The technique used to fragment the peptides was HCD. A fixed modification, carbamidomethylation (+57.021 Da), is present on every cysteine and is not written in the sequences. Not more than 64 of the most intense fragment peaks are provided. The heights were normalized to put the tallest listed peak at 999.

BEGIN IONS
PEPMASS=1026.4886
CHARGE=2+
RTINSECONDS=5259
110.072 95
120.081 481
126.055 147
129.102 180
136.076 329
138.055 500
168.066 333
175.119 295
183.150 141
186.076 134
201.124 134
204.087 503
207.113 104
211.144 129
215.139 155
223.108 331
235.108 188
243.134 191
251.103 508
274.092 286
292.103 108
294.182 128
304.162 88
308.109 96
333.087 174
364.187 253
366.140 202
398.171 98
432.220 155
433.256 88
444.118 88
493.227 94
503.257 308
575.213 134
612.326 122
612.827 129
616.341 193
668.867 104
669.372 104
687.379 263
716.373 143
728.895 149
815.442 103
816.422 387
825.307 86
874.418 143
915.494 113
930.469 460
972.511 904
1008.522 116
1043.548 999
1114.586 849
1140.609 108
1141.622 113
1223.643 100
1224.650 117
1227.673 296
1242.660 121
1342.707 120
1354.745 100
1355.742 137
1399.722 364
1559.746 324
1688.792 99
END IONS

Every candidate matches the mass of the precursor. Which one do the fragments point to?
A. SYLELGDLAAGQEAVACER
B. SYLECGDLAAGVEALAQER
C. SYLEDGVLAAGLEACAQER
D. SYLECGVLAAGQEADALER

B - SYLECGDLAAGVEALAQER. The number of matched b and y ions is 7 for A, 20 for B, 9 for C and 9 for D.

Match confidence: 99%
Assigned peaks: 1043.548 y10, 972.511 y9, 1114.586 y11, 251.103 b2, 816.422 y7, 1399.722 y14, 223.108 a2, 136.076 imm. Y, 1559.746 y15, 503.257 y4, 1227.673 y12, 175.119 y1, 687.379 y6, 364.187 b3, 616.341 y5, 243.134 internal LE, 333.087 internal CGD, 432.220 y3, 215.139 internal LE-CO, 1342.707 y13, 915.494 y8, 669.372 y6-H2O, 1688.792 y16, 493.227 b4, 304.162 y2, 825.307 b7